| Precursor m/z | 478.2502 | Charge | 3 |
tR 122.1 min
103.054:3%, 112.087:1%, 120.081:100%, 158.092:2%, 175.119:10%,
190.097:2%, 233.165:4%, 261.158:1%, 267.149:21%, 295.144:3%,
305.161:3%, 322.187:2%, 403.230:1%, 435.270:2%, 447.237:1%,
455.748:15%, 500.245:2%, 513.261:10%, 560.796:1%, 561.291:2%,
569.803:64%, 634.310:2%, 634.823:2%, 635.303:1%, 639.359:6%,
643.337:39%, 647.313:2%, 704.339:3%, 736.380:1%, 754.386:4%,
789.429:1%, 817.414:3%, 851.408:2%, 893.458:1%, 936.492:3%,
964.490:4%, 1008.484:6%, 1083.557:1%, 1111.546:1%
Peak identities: [(175.119, "y1"), (322.187, "y2"), (435.270, "y3"), (639.359, "y5"), (754.386, "y6"), (455.748, "y7^2"), (513.261, "y8^2"), (569.803, "y9^2"), (643.337, "y10^2"), (295.144, "b2"), (851.408, "b7"), (1111.546, "b9"), (158.092, "y1-17"), (305.161, "y2-17"), (736.380, "y6-18"), (893.458, "y7-17"), (447.237, "y7-17^2"), (1008.484, "y8-17"), (560.796, "y9-18^2"), (561.291, "y9-17^2"), (634.823, "y10-17^2"), (267.149, "a2"), (1083.557, "a9"), (233.165, "FI-28 internal"), (261.158, "FI internal"), (500.245, "IDRD internal"), (112.087, "imm R-17"), (120.081, "imm F")]
Peptide candidates:
- FFIDRDGFLFR (confidence 75%)
- FFLDRDGFLFR (confidence 25%)
Measured neutral mass: 1431.729 Da

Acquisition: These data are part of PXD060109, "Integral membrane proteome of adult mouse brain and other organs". The analysed material came from Mus musculus. Digestion of the proteins employed trypsin.